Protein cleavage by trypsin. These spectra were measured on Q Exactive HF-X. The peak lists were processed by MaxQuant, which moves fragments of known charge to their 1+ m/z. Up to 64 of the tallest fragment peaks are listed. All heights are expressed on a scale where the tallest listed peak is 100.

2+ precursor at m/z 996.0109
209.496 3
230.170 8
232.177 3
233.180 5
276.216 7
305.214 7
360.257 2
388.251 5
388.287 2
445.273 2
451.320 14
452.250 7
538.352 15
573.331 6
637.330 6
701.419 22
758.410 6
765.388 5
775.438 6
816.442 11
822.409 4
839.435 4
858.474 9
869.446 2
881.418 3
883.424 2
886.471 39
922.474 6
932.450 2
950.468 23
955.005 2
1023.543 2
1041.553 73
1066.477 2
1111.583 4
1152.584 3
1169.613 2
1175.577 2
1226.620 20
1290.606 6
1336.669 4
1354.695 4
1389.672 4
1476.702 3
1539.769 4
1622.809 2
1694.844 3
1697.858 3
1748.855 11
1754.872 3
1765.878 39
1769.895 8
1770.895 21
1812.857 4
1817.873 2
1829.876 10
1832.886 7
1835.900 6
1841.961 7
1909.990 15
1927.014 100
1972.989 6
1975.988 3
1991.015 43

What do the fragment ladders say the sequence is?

The precursor at m/z 996.0109 with charge 2+ has a neutral mass of 1990.007 Da.

y ladder from the C-terminus, baseline water + proton = 19.018:
y1 451.320: +432.302 = K(+304.21)
y2 538.352: +87.032 = S
y3 701.419: +163.067 = Y
y4 816.442: +115.023 = D
y6 1041.553: +225.111 = a gap that fits P + Q (order open)
y7 1169.613: +128.060 = Q
y9 1354.695: +185.082 = a gap that fits A + N, or G + Q (order open)
y11 1539.769: +185.074 = a gap that fits A + N, or G + Q (order open)
Remaining mass between the last y ion and MH+: 451.25 = M(+15.99) with the terminal +304.21

b series, read from the N-terminus, starting from a proton (1.007):
b1 452.250: +451.243 = M(+15.99) with the terminal +304.21
b3 637.330: +185.080 = a gap that fits A + N, or G + Q (order open)
b4 765.388: +128.058 = Q
b5 822.409: +57.021 = G
b6 950.468: +128.059 = Q
b8 1175.577: +225.109 = a gap that fits P + Q (order open)
b9 1290.606: +115.029 = D
Last b -> MH+ - H2O (whole peptide): 682.40 = an unresolved gap

Putting the steps together: (+304.21)-M(+15.99)<gap 185.080>QGQ<gap 225.109>DYSK(+304.21). This is not a full sequence.

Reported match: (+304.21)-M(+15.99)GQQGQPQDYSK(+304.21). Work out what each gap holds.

The gap of 185.080 is GQ, calculated 185.080.
The gap of 225.109 is PQ, calculated 225.111.
The peptide's calculated mass is 1990.008 Da.

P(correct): 99%
Ions assigned: cleaved tag = 305.214, b2-CH4SO+ = 445.273, y1+ = 451.320, b1+ = 452.250, y2+ = 538.352, b3-CH4SO+ = 573.331, b3+ = 637.330, y3+ = 701.419, b5-CH4SO+ = 758.410, b4+ = 765.388, y4+ = 816.442, b5+ = 822.409, b6-CH4SO+ = 886.471, a6+ = 922.474, b6-H2O+ = 932.450, b6+ = 950.468, y6-H2O+ = 1023.543, y6+ = 1041.553, b8-CH4SO+ = 1111.583, y7-NH3+ = 1152.584, y7+ = 1169.613, b8+ = 1175.577, b9+ = 1290.606, y9-H2O+ = 1336.669, y9+ = 1354.695, b10-CH4SO+ = 1389.672, b11-CH4SO+ = 1476.702, y11+ = 1539.769, precursor+ = 1991.015